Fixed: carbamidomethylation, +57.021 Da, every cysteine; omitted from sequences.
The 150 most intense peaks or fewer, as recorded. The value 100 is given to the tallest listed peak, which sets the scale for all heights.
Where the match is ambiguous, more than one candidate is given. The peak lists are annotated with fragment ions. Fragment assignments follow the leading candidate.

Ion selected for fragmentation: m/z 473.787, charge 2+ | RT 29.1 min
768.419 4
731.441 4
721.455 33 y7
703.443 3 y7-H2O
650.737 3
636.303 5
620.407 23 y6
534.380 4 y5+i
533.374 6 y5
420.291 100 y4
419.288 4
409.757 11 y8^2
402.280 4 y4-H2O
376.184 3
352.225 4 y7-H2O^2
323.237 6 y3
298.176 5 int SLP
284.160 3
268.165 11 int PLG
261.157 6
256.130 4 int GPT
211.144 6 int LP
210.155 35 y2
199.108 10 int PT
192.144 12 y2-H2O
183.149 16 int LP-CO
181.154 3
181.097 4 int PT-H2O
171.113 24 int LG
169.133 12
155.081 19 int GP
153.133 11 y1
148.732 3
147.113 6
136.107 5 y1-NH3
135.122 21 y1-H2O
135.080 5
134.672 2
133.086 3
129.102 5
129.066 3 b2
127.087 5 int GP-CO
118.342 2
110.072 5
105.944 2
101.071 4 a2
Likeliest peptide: AGPTSLPLGK(+6) (99%)
Molecular formula: C36[13C]6H73N11O13 | Bonds covered: 8 of 9 | Source protein: Breast carcinoma-amplified sequence 1 homolog (Bcas1, Q80YN3) | Taxon: Mus musculus | Order not shown by the fragments: A1-G2

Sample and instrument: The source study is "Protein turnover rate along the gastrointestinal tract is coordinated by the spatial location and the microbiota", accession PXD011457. Biological source: Mus musculus. The sample: treatment: germ-free. The digest was prepared with trypsin. Precursors were fragmented using HCD.